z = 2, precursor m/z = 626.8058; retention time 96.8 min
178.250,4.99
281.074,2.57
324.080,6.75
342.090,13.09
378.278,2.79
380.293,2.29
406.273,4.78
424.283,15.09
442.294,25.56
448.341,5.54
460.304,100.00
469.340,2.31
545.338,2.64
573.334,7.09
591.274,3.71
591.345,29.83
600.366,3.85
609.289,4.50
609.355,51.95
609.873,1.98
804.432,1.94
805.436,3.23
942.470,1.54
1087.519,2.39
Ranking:
  YFFDAAKLMF (90%)
Precursor error: -2.2 ppm | Intensity explained: 19% | Backbone bonds with an ion: 3 of 9 | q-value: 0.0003 | From protein: WD repeat-containing protein 35 (WDR35, Q9P2L0) | Residues: 942-951 | Protein's organism: Homo sapiens | Neutral mass: 1251.597 Da
Assignments: 609.355: y5, 1087.519: b9, 942.470: y8

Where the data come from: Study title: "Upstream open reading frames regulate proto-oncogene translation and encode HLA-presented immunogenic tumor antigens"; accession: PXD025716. Sample from Homo sapiens. Sample conditions: material: CD34-enriched hematopoietic progenitor cells from mobilized blood; clinical group: benign (no hematological malignancy); extract: HLA class I peptides (W6/32 immunoaffinity); method: nano-LC-MS/MS, Orbitrap Fusion Lumos, CID, positive. Take into account that no protease digestion was applied to these peptides. The fragments were produced by CID.